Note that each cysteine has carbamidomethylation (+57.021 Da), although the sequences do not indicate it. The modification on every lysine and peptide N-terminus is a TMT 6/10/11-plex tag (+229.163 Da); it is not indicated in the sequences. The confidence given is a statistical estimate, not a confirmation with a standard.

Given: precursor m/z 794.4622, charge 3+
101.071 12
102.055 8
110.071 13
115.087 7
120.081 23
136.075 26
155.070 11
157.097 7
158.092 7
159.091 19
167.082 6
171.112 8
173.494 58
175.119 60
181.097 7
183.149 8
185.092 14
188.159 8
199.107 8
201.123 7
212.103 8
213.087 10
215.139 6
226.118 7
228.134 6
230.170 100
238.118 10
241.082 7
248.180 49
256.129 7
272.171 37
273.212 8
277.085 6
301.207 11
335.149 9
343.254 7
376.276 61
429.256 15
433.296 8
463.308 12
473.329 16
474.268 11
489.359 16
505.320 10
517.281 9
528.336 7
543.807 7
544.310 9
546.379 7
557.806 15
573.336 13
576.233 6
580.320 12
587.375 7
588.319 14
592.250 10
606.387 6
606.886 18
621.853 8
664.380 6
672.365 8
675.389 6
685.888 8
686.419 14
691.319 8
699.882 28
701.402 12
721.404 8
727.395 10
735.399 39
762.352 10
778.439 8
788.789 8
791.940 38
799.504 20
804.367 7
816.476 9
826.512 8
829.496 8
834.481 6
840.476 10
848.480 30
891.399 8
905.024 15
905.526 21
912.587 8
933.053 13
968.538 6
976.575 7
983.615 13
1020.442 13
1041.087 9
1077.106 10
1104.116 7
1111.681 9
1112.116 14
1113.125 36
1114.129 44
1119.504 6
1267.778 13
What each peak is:
mz,ion
175.119,y1 +R
474.268,y4 +GLE
573.336,y5 +V
686.419,y6 +L
799.504,y7 +I
912.587,y8 +L
983.615,y9 +A
1111.681,y10 +Q
1267.778,y12 +GV
933.053,y17^2
1041.087,y19^2 +SE
301.207,b1 +A
517.281,b3 +SE
588.319,b4 +A
701.402,b5 +L
429.256,b6^2 +R
557.806,b8^2 +QE
699.882,b11^2 +GVQ
735.399,b12^2 +A
791.940,b13^2 +L
848.480,b14^2 +I
905.024,b15^2 +L
158.092,y1-NH3
840.476,b6-NH3
968.538,b7-NH3
273.212,a1
788.789,p-NH3^3
101.071,immonium Q
102.055,immonium E
230.170,tag ion
905.526,b15^2 iso1
Matches:
1. ASEALRQEGVQALILVGLER [99%]
Modified residues: only the fixed ones
Chemical formula: C101[13C]4H182N29[15N]O32
Calculated mass: 2380.3641 Da
Explained intensity: 40%
Observed mass: 2380.365 Da
Order taken from the database: S2-E3, Q7-E8, G9-V10, G17-E19

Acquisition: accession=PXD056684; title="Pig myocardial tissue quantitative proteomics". The biological material was derived from Sus scrofa domesticus. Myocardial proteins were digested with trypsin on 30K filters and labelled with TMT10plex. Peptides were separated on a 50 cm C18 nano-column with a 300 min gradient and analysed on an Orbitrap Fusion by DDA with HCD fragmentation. Conditions of this sample: strain: Large White; material: myocardial tissue. The digest was prepared with trypsin. Measured on Orbitrap Fusion (HCD).